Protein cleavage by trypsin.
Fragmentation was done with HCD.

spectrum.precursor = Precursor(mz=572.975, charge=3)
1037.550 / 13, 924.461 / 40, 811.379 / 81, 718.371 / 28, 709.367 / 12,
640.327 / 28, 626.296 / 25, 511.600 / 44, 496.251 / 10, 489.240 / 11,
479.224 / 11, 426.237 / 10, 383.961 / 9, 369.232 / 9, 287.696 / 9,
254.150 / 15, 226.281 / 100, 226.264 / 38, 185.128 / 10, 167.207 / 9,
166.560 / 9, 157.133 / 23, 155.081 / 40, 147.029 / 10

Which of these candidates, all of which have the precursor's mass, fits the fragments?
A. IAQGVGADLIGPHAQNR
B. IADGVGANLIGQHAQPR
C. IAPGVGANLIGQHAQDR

Answer: C (IAPGVGANLIGQHAQDR). Count of matched b and y ions: 1 for A, 1 for B and 8 for C.

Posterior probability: 99%
Ion assignments: 489.24 [y4]; 626.30 [y5]; 811.38 [y7]; 924.46 [y8]; 1037.55 [y9]; 640.33 [y12^2]; 718.37 [y14^2]; 511.60 [y15^3]; 185.13 [b2]; 709.37 [y14-H2O^2]; 157.13 [a2]; 155.08 [internal-PG]; 254.15 [internal-PGV]; 496.25 [internal-PGVGAN]